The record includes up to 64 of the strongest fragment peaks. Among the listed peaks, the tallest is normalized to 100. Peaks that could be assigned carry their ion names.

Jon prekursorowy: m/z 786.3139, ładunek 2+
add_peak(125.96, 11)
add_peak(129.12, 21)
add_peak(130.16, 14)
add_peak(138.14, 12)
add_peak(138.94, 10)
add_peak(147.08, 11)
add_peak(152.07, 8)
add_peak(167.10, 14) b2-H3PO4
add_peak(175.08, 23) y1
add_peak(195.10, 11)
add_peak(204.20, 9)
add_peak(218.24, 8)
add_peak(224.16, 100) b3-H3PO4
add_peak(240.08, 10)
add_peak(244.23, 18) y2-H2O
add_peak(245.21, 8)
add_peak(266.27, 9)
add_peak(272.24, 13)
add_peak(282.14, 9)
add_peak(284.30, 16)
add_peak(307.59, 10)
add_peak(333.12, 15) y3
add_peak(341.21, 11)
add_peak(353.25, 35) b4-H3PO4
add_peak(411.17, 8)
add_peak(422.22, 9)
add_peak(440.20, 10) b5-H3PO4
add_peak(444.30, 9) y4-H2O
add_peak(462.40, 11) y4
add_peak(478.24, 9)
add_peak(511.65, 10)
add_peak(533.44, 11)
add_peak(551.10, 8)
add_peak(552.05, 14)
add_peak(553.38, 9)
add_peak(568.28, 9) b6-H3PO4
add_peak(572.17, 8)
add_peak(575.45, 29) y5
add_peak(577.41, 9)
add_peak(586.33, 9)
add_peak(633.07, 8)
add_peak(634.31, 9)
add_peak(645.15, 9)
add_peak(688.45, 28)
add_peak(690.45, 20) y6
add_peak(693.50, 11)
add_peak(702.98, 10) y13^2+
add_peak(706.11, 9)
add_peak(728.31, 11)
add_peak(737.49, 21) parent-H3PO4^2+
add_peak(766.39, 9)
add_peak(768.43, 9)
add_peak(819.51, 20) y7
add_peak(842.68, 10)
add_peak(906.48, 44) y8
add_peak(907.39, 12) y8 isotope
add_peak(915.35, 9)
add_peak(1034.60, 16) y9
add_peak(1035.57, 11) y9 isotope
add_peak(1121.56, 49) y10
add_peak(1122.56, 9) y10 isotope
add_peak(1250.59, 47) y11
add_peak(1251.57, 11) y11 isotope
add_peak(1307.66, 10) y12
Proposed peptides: {"S[Phospho]PGESQSEDIEASR": 0.98}
Mods: phosphorylation on S1 | Chemical formula: C58H95N18O31P | Explained intensity: 56% | From protein: Ubiquitin-protein ligase E3A (Ube3a, O08759) | Location: 8-21 | Taxon: Mus musculus | Neutral mass: 1570.613 Da | Residues whose order the peaks leave open: A12-S13

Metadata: The sample originates from Mus musculus. MS used: Orbitrap Fusion Lumos. Fragment m/z values are accurate only to about 0.5.